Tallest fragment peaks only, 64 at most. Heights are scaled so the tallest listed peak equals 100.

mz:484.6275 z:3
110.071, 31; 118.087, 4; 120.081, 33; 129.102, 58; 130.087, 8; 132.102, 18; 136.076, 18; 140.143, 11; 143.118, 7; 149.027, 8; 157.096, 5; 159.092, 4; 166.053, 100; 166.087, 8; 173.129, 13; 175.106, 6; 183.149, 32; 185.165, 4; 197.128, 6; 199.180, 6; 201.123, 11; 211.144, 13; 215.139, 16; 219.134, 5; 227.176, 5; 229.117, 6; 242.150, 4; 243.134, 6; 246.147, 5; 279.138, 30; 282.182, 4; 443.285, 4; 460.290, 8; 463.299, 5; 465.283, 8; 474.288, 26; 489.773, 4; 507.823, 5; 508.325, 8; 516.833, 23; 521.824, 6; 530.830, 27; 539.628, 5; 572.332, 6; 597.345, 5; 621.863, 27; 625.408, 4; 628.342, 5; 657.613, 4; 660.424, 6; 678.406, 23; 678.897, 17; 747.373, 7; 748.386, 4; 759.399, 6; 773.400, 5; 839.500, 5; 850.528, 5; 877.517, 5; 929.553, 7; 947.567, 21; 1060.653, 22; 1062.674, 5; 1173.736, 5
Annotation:
166.053  y1
279.138  y2
211.144  b2
282.182  b3
660.424  b6
947.567  b9
474.288  b9++
1060.653  b10
530.830  b10++
1173.736  b11
215.139  y2-CH4SO
929.553  b9-H2O
465.283  b9-H2O++
521.824  b10-H2O++
183.149  a2
173.129  int. LS-CO
199.180  int. LI-CO
201.123  int. LS
227.176  int. LI
110.071  Imm-H
Putative peptide: PLAHKLSSLIILM(ox) (99%)
Modifications: oxidation on M13 | Chemical formula: C67H118N16O17S | Precursor error: +1.7 ppm | Intensity explained: 48% | From protein: Serpin H1 (SERPINH1, P50454) | Neutral mass: 1450.861 Da

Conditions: Organisms in this study: Escherichia coli and Homo sapiens. The study asks whether proteasome-derived peptides act as antimicrobial defense peptides and how proteasome composition changes during bacterial infection. A549 lung epithelial cells were infected with Salmonella enterica for 1 or 4 hours in triplicate and analysed by whole-cell shotgun proteomics, peptidomics of proteasome-derived peptides (MAPP) and proteasome pull-down proteomics. Sample details: strain: A549; material: cells. Undigested sample; no protease applied. Peptides were fragmented with HCD and the spectra were recorded on Orbitrap Exploris 480.